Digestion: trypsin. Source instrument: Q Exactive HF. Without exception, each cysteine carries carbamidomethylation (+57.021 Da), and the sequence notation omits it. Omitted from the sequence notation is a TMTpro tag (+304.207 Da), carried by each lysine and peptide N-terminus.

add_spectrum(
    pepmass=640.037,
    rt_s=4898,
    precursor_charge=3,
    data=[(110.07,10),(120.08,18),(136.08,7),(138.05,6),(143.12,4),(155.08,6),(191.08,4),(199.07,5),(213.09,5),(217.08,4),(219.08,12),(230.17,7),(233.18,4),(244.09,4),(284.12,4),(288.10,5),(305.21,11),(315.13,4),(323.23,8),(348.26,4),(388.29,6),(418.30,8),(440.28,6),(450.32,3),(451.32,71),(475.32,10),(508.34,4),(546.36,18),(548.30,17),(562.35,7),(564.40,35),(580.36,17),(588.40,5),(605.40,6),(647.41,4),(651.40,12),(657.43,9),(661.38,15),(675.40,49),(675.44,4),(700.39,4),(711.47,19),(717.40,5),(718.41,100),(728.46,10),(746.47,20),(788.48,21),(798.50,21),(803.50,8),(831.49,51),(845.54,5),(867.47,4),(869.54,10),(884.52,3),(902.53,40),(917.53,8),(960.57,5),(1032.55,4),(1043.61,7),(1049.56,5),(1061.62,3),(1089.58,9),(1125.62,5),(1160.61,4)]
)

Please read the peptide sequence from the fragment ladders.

For precursor m/z 640.037 and charge 3+: neutral mass 1917.089 Da.

For the y series, read from the C-terminus and start from water plus a proton (19.018):
y1 451.32: +432.30 = K(+304.21)
y2 564.40: +113.08 = L/I
y3 711.47: +147.07 = F
y4 798.50: +87.03 = S
y5 869.54: +71.04 = A
MH+ - last y ion: 1048.56 = a gap of unknown composition

b-ion series, N-terminus onward, starting at 1.007 (a proton):
b? 548.30: +547.29 = a gap consistent with D + Q, or E + N, or G + W, after taking off the terminal +304.21
b? 661.38: +113.08 = L/I
b? 718.41: +57.03 = G
b? 831.49: +113.08 = L/I
b? 902.53: +71.04 = A
b? 1049.56: +147.03 = M(+15.99)

Reading, N- to C-terminus: [547.29 Da]LGLAM[Oxidation]ASFLK (unresolved stretches are given as masses). Any L could be I.

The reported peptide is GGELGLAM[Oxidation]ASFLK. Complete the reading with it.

[TMTpro]-GGE accounts for the 547.29 gap (calc. 547.293).
Total: 1917.089 Da calculated, 1917.089 Da from the precursor.

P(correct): 0.99
Assignments: 120.08 -> immonium F | 191.08 -> internal-AM[Oxidation]-CO | 219.08 -> internal-AM[Oxidation] | 305.21 -> cleaved tag | 451.32 -> y1 | 548.30 -> b3 | 564.40 -> y2 | 661.38 -> b4 | 700.39 -> b5-H2O | 711.47 -> y3 | 718.41 -> b5 | 798.50 -> y4 | 803.50 -> a6 | 831.49 -> b6 | 869.54 -> y5 | 884.52 -> b7-H2O | 902.53 -> b7 | 1049.56 -> b8